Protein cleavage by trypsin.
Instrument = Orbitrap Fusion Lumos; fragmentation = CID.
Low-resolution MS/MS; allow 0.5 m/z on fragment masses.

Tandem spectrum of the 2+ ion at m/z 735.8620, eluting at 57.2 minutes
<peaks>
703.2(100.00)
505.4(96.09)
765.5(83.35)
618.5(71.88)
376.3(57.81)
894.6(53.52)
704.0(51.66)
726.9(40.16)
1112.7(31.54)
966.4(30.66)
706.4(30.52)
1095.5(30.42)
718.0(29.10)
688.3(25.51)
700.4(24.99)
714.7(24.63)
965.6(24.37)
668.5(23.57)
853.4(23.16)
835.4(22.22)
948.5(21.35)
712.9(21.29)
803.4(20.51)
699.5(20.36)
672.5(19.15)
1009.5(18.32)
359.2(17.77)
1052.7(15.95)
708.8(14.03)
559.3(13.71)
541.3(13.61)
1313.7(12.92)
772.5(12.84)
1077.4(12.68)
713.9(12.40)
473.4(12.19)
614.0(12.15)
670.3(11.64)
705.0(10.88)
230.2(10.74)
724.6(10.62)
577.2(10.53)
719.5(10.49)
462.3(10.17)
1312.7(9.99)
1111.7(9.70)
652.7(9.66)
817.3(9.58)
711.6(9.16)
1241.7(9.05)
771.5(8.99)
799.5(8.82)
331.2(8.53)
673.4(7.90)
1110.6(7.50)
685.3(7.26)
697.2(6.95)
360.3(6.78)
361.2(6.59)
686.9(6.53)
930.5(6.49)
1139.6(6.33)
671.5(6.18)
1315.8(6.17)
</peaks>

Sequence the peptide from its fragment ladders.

Neutral mass 1469.709 Da (precursor m/z 735.8620, 2+).

The y series is read from the C-terminus and starts from water plus a proton (19.018):
y1 376.3: +357.3 = K(+229.16)
y2 505.4: +129.1 = E
y3 618.5: +113.1 = L/I
y4 765.5: +147.0 = F
y5 894.6: +129.1 = E
y6 965.6: +71.0 = A
y7 1052.7: +87.1 = S
y8 1139.6: +86.9 = S
The last y ion falls 331.1 short of MH+, which corresponds to a gap, left open

For the b series, read from the N-terminus and start from a proton (1.007):
b ion 577.2: +576.2 = a gap, left open
b ion 706.4: +129.2 = E
b ion 853.4: +147.0 = F
b ion 966.4: +113.0 = L/I
b ion 1095.5: +129.1 = E
Delta (MH+ - H2O - last b): 357.2 = K(+229.16)

That gives (331.1 Da)SSAEFLEK[+229.1629]; these steps do not settle the rest. Read L as L or I.

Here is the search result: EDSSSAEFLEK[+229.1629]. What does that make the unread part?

EDS accounts for the 331.1 gap (calc. 331.102).
Calculated mass 1469.709 Da; observed 1469.709 Da.

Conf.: very strong
What each peak is: 359.2 = y(1)-NH3+, 376.3 = y(1)+, 505.4 = y(2)+, 559.3 = b(6)-H2O+, 577.2 = b(6)+, 614.0 = y(9)++, 618.5 = y(3)+, 688.3 = b(7)-H2O+, 706.4 = b(7)+, 726.9 = precursor-H2O++, 765.5 = y(4)+, 835.4 = b(8)-H2O+, 853.4 = b(8)+, 894.6 = y(5)+, 948.5 = b(9)-H2O+, 965.6 = y(6)+, 966.4 = b(9)+, 1052.7 = y(7)+, 1077.4 = b(10)-H2O+, 1095.5 = b(10)+, 1139.6 = y(8)+